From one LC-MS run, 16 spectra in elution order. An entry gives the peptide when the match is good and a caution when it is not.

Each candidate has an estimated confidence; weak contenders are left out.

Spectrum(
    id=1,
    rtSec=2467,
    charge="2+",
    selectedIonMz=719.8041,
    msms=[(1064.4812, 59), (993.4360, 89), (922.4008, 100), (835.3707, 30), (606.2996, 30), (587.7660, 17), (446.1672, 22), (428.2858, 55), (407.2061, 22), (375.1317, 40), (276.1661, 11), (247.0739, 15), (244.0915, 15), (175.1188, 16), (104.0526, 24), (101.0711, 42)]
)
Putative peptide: MDQAASNDQAMTR
Estimated confidence: very high
Could also be: none
Fragment matches:
mz,ion
175.1188,y1
276.1661,y2
407.2061,y3
606.2996,y5
835.3707,y7
922.4008,y8
993.4360,y9
1064.4812,y10
247.0739,b2
375.1317,b3
446.1672,b4
587.7660,y11-18^2
244.0915,int DQ
101.0711,immonium Q
104.0526,immonium M

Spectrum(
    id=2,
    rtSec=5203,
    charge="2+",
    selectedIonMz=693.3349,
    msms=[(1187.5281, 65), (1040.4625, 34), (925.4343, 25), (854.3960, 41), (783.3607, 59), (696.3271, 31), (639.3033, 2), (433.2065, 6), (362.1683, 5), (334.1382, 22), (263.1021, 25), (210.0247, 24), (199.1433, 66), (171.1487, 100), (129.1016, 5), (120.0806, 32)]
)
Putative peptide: VVFDAASGGSQGYK
Estimated confidence: very high
Could also be: none
Fragment matches:
mz,ion
639.3033,y6
696.3271,y7
783.3607,y8
854.3960,y9
925.4343,y10
1040.4625,y11
1187.5281,y12
199.1433,b2
129.1016,y1-18
171.1487,a2
263.1021,int FD
334.1382,int FDA
362.1683,int VFD
433.2065,int VFDA
120.0806,immonium F

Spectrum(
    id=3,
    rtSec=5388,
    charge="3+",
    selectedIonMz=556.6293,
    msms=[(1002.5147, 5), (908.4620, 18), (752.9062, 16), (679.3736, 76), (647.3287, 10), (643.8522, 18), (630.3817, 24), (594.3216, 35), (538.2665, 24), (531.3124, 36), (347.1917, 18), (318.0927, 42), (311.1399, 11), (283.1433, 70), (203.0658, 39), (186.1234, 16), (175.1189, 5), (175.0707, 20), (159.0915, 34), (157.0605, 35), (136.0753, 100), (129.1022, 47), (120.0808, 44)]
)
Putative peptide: YFAVGKVDKDQIER
Estimated confidence: very high
Could also be: none
Fragment matches:
mz,ion
175.1189,y1
1002.5147,y8
594.3216,y10^2
643.8522,y11^2
679.3736,y12^2
752.9062,y13^2
311.1399,b2
538.2665,b5
283.1433,a2
186.1234,int GK
120.0808,immonium F
136.0753,immonium Y

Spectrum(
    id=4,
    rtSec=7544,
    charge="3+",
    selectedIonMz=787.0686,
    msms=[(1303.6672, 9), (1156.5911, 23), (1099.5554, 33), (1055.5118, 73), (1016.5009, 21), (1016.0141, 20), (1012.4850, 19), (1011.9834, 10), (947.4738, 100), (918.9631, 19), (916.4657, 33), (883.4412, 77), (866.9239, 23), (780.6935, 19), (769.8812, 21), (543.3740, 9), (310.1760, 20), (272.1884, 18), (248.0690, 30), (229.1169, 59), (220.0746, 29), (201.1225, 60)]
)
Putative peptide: EVVAEVEQTAFGPAQNEKGEVK
Estimated confidence: moderate
Could also be: EVVAQVEQTAFGPAQNEKGEVK as its M+1 isotope (very low)
The evidence is split between these peptides.
Fragment matches for the leading candidate:
mz,ion
1099.5554,y10
1156.5911,y11
1303.6672,y12
866.9239,y16^2
916.4657,y17^2
1016.5009,y19^2
229.1169,b2
310.1760,b3-18
201.1225,a2

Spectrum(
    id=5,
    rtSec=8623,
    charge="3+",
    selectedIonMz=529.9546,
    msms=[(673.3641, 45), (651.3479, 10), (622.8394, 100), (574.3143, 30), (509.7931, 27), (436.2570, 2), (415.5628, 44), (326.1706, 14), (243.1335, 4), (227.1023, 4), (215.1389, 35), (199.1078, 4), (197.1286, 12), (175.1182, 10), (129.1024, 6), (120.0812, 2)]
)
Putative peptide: EITPEFVRQEIAR
Estimated confidence: very high
Could also be: none
Fragment matches:
mz,ion
175.1182,y1
436.2570,y7^2
509.7931,y8^2
574.3143,y9^2
622.8394,y10^2
415.5628,y10^3
673.3641,y11^2
243.1335,b2
326.1706,b3-18
215.1389,a2
199.1078,int TP
227.1023,int PE
120.0812,immonium F

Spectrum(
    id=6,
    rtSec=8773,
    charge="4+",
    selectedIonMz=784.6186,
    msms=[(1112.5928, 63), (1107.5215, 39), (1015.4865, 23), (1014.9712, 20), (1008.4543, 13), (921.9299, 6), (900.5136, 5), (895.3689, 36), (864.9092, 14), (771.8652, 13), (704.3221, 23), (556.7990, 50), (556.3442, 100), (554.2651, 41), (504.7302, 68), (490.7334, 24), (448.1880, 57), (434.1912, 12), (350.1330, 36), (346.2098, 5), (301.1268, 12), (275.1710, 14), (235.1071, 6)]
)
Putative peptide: AYDVHDGHLVWNWDSNNPDDTKPLAAGK
Estimated confidence: high
Could also be: none
Fragment matches:
mz,ion
275.1710,y3
346.2098,y4
556.3442,y6
900.5136,y9
1112.5928,y11
556.7990,y11^2
771.8652,y15^2
864.9092,y16^2
921.9299,y17^2
1014.9712,y18^2
235.1071,b2
350.1330,b3
895.3689,b8
448.1880,b8^2
1008.4543,b9
504.7302,b9^2
1107.5215,b10
554.2651,b10^2
704.3221,b12^2
301.1268,int WN

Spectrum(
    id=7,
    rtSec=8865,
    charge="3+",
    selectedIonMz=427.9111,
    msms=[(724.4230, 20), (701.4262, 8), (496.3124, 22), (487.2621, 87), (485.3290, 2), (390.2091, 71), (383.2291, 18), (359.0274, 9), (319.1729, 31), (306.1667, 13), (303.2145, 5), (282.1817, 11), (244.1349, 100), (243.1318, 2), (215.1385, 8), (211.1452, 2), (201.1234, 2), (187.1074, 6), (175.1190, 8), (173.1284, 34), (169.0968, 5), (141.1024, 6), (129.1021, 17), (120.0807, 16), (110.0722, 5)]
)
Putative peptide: TPLALLDAPASGR
Estimated confidence: very high
Could also be: none
Fragment matches:
mz,ion
175.1190,y1
319.1729,y3
390.2091,y4
487.2621,y5
244.1349,y5^2
383.2291,b4
496.3124,b5
724.4230,b7
141.1024,int AP-28
169.0968,int AP
211.1452,int PL
282.1817,int PLA

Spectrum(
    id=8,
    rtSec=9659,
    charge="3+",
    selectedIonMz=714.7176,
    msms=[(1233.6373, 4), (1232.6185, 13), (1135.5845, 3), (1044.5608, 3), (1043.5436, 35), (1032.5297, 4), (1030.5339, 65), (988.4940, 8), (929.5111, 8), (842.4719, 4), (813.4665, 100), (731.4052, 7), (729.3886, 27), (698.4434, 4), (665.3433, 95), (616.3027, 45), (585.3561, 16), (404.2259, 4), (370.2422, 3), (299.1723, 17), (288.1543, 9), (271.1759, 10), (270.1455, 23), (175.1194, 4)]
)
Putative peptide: RAIMLIDPPFEQADELKR
Estimated confidence: high
Could also be: none
Fragment matches:
mz,ion
175.1194,y1
731.4052,y6
988.4940,y8
1135.5845,y9
1232.6185,y10
665.3433,y11^2
585.3561,b5
698.4434,b6
813.4665,b7

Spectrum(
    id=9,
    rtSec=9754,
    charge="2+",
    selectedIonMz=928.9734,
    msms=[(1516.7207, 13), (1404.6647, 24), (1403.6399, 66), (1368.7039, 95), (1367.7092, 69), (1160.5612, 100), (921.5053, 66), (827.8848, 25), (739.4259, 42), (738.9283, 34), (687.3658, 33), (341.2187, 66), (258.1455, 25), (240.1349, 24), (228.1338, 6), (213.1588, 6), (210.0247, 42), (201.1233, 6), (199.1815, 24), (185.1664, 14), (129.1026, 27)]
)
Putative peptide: IVQLGGEPDFNPDNLTK
Estimated confidence: high
Could also be: none
Fragment matches:
mz,ion
687.3658,y6
1160.5612,y10
1403.6399,y13
1516.7207,y14
213.1588,b2
341.2187,b3
129.1026,y1-18
185.1664,a2
228.1338,int LGG

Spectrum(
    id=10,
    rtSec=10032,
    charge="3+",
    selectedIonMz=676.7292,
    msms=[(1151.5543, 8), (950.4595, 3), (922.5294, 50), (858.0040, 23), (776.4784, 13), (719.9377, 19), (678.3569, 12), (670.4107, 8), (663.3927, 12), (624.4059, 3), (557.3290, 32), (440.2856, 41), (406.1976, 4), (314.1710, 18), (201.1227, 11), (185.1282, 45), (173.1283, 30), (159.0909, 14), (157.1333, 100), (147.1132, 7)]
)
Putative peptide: AIEYLLKEQAAKLPELAK
Estimated confidence: high
Could also be: none
Fragment matches:
mz,ion
147.1132,y1
557.3290,y5
670.4107,y6
663.3927,y12^2
719.9377,y13^2
776.4784,y14^2
858.0040,y15^2
922.5294,y16^2
185.1282,b2
314.1710,b3
201.1227,y2-17
157.1333,a2
406.1976,int IEY

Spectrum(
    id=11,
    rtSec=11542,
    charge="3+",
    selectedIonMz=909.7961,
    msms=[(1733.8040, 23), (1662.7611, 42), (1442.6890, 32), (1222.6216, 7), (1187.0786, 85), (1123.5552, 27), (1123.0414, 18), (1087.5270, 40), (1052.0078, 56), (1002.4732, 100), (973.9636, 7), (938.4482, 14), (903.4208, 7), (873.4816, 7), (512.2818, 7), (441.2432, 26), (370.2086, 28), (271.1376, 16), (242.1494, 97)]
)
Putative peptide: GALIGAAAVGAAAAGYGYYADKQEAELR
Estimated confidence: high
Could also be: none
Fragment matches:
mz,ion
873.4816,y7
1222.6216,y10
1442.6890,y12
1662.7611,y14
1733.8040,y15
938.4482,y17^2
973.9636,y18^2
1002.4732,y19^2
1052.0078,y20^2
1087.5270,y21^2
1123.0414,y22^2
1187.0786,y24^2
242.1494,b3
271.1376,int GAAA

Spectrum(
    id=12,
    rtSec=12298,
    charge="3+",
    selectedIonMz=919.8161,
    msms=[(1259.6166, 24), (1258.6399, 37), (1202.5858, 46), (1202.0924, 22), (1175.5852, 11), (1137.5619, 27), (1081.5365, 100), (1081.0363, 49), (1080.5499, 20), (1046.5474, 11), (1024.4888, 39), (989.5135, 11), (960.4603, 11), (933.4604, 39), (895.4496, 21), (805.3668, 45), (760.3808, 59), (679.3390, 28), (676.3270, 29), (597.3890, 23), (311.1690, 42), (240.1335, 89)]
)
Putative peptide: KLIELLEESGIDELEIKEGEESVR
Estimated confidence: high
Could also be: none
Fragment matches:
mz,ion
676.3270,y6
805.3668,y7
933.4604,y8
1046.5474,y9
1175.5852,y10
895.4496,y16^2
1024.4888,y18^2
1081.0363,y19^2
1137.5619,y20^2
1202.0924,y21^2
1258.6399,y22^2
597.3890,b5
1081.5365,y19^2+i
1202.5858,y21^2+i

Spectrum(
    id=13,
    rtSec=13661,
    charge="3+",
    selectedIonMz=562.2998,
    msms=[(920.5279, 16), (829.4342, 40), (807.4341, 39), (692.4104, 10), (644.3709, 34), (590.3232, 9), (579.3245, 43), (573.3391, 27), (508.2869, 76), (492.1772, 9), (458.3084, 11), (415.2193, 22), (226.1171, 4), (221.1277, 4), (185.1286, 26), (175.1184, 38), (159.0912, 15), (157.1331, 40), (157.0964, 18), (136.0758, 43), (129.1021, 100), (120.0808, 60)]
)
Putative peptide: GVSASTYVLDLAGLYR
Estimated confidence: high
Could also be: none
Fragment matches:
mz,ion
175.1184,y1
508.2869,y4
579.3245,y5
692.4104,y6
807.4341,y7
157.0964,b2
226.1171,b3-18
129.1021,a2
157.1331,int LA-28
185.1286,int LA
136.0758,immonium Y

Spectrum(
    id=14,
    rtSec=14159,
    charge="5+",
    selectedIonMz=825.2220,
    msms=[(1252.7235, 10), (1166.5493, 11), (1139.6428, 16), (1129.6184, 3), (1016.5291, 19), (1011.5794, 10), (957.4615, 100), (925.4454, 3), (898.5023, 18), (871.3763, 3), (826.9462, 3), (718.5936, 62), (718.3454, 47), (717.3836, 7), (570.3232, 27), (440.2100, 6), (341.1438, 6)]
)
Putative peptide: LQQKVEATLQIPGGEVVANAEHEDMYAAIDALADKLDR
Estimated confidence: low
Could also be: none
Fragment matches:
mz,ion
717.3836,y6
1016.5291,y9
1129.6184,y10
1166.5493,y21^2
957.4615,y27^3
898.5023,b8
1011.5794,b9
1139.6428,b10
570.3232,b10^2
1252.7235,b11
341.1438,int PGGE
440.2100,int PGGEV

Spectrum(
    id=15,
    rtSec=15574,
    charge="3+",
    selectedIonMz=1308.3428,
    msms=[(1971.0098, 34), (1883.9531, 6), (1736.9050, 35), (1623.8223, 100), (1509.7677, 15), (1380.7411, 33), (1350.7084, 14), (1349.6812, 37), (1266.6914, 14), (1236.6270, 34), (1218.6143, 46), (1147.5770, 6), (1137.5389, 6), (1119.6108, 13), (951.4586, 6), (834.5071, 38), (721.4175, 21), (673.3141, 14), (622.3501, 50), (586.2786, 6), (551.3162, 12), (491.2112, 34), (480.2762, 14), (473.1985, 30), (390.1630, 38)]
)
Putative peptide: LVIFFWEETAIPYETISFINENFDAVIVAASFVK
Estimated confidence: high
Could also be: none
Fragment matches:
mz,ion
480.2762,y4
551.3162,y5
622.3501,y6
721.4175,y7
834.5071,y8
1119.6108,y11
1266.6914,y12
1380.7411,y13
1509.7677,y14
1623.8223,y15
1736.9050,y16
1883.9531,y17
1971.0098,y18
1236.6270,b10
1349.6812,b11
1147.5770,b9-18
1218.6143,b10-18
390.1630,int PYE
491.2112,int PYET

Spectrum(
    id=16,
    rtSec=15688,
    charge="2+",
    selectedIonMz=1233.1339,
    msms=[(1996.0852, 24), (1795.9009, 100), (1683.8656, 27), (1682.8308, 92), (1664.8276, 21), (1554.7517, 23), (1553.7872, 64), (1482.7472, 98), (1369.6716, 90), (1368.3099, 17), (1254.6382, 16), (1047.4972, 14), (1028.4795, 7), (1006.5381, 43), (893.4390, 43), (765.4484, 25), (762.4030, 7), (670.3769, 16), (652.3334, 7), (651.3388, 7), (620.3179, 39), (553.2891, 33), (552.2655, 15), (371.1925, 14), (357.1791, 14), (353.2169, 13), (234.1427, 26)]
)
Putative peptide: LGAEVTVLEALDTFLMAADTAVSK
Estimated confidence: high
Could also be: none
Fragment matches:
mz,ion
234.1427,y2
620.3179,y6
762.4030,y8
893.4390,y9
1254.6382,y12
1369.6716,y13
1482.7472,y14
1553.7872,y15
1682.8308,y16
1795.9009,y17
371.1925,b4
670.3769,b7
1664.8276,y16-18
765.4484,b8-18
357.1791,int GAEV

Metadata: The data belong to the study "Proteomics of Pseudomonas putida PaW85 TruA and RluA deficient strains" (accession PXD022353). The sample material stems from Pseudomonas putida KT2440. Conditions of this sample: strain: PaW85 (KT2440 isogenic); material: whole cells; genotype: truA deletion; medium: M9 glucose + casamino acids; time: mid-log phase. Peptides were produced with trypsin as the protease. Instrument: LTQ Orbitrap XL.